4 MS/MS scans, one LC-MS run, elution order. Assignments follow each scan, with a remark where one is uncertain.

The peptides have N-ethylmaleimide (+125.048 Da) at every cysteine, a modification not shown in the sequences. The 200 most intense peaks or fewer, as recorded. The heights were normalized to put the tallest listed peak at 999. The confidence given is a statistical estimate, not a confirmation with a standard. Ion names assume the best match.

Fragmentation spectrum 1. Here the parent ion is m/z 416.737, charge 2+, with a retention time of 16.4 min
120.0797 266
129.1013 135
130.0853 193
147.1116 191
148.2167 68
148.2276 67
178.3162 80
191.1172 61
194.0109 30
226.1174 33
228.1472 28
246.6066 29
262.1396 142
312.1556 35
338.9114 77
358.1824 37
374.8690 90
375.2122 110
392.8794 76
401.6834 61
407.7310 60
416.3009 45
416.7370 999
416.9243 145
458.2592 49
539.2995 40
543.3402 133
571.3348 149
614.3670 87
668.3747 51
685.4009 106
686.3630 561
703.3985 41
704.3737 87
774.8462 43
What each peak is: 147.1116 y1, 262.1396 y2, 458.2592 y4, 614.3670 y5, 685.4009 y6, 375.2122 b3, 571.3348 b5, 686.3630 b6, 129.1013 y1-H2O, 130.0853 y1-NH3, 668.3747 y6-NH3, 358.1824 b3-NH3, 191.1172 a2, 543.3402 a5, 407.7310 p-H2O++, 416.7370 p++, 228.1472 internal-AR, 312.1556 internal-PVD, 120.0797 immonium F
Best match: FARPVDK, very likely, 85%
Theoretical neutral mass: 831.4603 Da | Explained intensity: 77% | Bond coverage: 5 of 6

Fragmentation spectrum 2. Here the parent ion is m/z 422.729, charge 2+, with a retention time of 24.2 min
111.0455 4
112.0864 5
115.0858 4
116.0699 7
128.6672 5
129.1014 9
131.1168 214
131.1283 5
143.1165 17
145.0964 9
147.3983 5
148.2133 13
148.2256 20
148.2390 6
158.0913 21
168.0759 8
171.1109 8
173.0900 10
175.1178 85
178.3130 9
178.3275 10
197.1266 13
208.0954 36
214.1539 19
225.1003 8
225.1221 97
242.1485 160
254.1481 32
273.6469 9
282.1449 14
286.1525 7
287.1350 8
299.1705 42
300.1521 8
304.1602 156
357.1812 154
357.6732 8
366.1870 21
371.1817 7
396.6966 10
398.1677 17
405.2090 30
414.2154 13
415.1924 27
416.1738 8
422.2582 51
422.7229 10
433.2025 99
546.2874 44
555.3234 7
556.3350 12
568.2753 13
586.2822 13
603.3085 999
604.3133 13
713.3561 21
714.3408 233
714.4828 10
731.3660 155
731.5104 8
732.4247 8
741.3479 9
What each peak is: 175.1178 y1, 304.1602 y2, 433.2025 y3, 546.2874 y4, 273.6469 y4++, 603.3085 y5, 731.3660 y6, 366.1870 y6++, 242.1485 b2, 299.1705 b3, 158.0913 y1-NH3, 286.1525 y2-H2O, 287.1350 y2-NH3, 415.1924 y3-H2O, 416.1738 y3-NH3, 586.2822 y5-NH3, 713.3561 y6-H2O, 714.3408 y6-NH3, 357.1812 y6-H2O++, 357.6732 y6-NH3++, 225.1221 b2-NH3, 282.1449 b3-NH3, 214.1539 a2, 414.2154 p-NH3++, 143.1165 internal-GI-CO, 171.1109 internal-GI, 300.1521 internal-GIE, 112.0864 immonium R-NH3, 604.3133 y5 13C
Best match: LQGIEER, very likely, 95%
Theoretical neutral mass: 843.4450 Da | Explained intensity: 80% | Bond coverage: 6 of 6

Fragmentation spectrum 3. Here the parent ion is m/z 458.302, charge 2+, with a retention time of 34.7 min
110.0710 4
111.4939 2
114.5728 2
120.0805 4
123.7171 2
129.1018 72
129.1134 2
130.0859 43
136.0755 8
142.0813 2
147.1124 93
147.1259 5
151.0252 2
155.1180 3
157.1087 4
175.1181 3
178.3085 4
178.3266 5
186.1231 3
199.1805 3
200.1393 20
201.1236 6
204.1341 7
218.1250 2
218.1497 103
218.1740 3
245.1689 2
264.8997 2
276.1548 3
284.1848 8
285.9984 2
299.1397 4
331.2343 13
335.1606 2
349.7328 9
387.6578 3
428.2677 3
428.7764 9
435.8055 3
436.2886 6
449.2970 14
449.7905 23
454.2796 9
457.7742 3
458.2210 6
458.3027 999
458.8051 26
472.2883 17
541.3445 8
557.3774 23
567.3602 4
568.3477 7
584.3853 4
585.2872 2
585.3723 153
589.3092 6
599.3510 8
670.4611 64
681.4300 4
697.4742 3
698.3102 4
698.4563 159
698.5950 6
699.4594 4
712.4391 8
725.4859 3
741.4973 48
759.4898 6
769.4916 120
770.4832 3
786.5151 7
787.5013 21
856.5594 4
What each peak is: 147.1124 y1, 218.1497 y2, 331.2343 y3, 472.2883 b4, 585.3723 b5, 698.4563 b6, 349.7328 b6++, 769.4916 b7, 129.1018 y1-H2O, 130.0859 y1-NH3, 200.1393 y2-H2O, 201.1236 y2-NH3, 454.2796 b4-H2O, 567.3602 b5-H2O, 568.3477 b5-NH3, 284.1848 b5-H2O++, 681.4300 b6-NH3, 129.1134 a1, 557.3774 a5, 670.4611 a6, 741.4973 a7, 449.2970 p-H2O++, 449.7905 p-NH3++, 458.3027 p++, 458.8051 p++ 13C, 699.4594 b6 13C
Best match: RTLTLIAK, likely, 75%; else RTLTLLAK, long shot, 10%
The I/L forms fit the peaks equally well.

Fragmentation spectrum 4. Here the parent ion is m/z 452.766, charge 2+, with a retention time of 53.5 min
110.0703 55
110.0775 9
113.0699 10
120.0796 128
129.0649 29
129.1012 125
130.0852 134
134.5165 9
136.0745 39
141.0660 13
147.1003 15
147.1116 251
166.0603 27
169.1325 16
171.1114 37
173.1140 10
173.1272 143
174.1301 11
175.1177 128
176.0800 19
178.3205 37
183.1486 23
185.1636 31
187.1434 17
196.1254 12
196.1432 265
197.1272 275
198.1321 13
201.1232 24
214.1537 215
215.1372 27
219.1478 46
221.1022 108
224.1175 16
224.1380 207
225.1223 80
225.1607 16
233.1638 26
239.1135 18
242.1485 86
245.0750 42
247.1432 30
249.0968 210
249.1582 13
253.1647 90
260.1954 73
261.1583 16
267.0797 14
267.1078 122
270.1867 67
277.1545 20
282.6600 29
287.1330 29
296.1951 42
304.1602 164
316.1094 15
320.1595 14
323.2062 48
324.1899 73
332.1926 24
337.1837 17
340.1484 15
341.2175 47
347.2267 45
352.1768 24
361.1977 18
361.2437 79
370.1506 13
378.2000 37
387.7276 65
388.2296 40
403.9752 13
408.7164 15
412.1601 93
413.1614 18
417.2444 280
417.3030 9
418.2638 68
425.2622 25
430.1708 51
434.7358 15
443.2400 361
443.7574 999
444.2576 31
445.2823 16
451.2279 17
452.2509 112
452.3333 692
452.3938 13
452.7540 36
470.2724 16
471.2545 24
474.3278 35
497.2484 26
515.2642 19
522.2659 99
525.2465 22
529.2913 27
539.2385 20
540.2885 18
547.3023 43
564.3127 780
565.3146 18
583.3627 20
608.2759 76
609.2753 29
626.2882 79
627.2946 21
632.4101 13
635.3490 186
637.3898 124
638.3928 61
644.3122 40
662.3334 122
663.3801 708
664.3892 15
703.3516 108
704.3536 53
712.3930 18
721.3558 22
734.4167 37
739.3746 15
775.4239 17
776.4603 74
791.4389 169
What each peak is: 175.1177 y1, 304.1602 y2, 417.2444 y3, 564.3127 y4, 282.6600 y4++, 663.3801 y5, 332.1926 y5++, 776.4603 y6, 242.1485 b2, 341.2175 b3, 287.1330 y2-NH3, 224.1380 b2-H2O, 225.1223 b2-NH3, 323.2062 b3-H2O, 324.1899 b3-NH3, 470.2724 b4-H2O, 471.2545 b4-NH3, 583.3627 b5-H2O, 712.3930 b6-H2O, 214.1537 a2, 443.7574 p-H2O++, 219.1478 internal-VF-CO, 233.1638 internal-FI-CO, 247.1432 internal-VF, 261.1583 internal-FI, 120.0796 immonium F, 444.2576 p-H2O++ 13C, 565.3146 y4 13C, 664.3892 y5 13C
Best match: QLVFIER, very likely, 90%
Theoretical neutral mass: 903.5178 Da | Explained intensity: 42% | Bond coverage: 6 of 6

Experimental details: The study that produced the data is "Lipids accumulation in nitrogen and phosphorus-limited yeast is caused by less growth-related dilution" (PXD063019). Organisms in this study: Yarrowia lipolytica and Rhodotorula toruloides. The protease here was trypsin. Fragmentation type: HCD.